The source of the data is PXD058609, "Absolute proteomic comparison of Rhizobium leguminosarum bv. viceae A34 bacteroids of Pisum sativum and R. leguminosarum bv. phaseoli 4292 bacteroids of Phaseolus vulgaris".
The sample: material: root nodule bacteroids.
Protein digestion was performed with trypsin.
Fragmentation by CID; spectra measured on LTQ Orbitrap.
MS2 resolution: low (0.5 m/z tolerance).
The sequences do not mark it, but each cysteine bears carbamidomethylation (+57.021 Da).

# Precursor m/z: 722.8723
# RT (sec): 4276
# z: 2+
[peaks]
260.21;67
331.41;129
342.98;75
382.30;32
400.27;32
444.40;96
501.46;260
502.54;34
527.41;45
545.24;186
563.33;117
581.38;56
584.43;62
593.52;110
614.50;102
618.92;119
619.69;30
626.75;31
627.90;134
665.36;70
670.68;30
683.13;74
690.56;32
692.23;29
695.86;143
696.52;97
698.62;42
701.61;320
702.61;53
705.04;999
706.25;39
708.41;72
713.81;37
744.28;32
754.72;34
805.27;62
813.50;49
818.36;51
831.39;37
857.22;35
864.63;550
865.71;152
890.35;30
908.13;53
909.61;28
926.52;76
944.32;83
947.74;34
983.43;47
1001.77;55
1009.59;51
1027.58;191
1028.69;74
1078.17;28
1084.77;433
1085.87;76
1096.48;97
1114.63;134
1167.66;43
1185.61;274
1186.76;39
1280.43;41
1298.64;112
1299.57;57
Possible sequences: {"DGSTGYYSIGLALK": "99%"}
Elemental formula: C65H101N15O22; Monoisotopic mass: 1443.7246 Da; Intensity explained: 58%; Backbone bonds with an ion: 10 of 13; Precursor neutral mass: 1443.730 Da; Order taken from the database: D1-S3, A12-L13
Fragment assignments: 331.41 y3 | 444.40 y4 | 501.46 y5 | 614.50 y6 | 701.61 y7 | 864.63 y8 | 1027.58 y9 | 1084.77 y10 | 593.52 y11++ | 581.38 b6 | 744.28 b7 | 831.39 b8 | 944.32 b9 | 1114.63 b11 | 1298.64 b13 | 1009.59 y9-H2O | 627.90 y12-H2O++ | 400.27 b5-H2O | 563.33 b6-H2O | 813.50 b8-H2O | 926.52 b9-H2O | 983.43 b10-H2O | 1096.48 b11-H2O | 1185.61 b12 or y11 | 502.54 y5 isotope | 702.61 y7 isotope | 865.71 y8 isotope | 1028.69 y9 isotope | 1085.87 y10 isotope | 1299.57 b13 isotope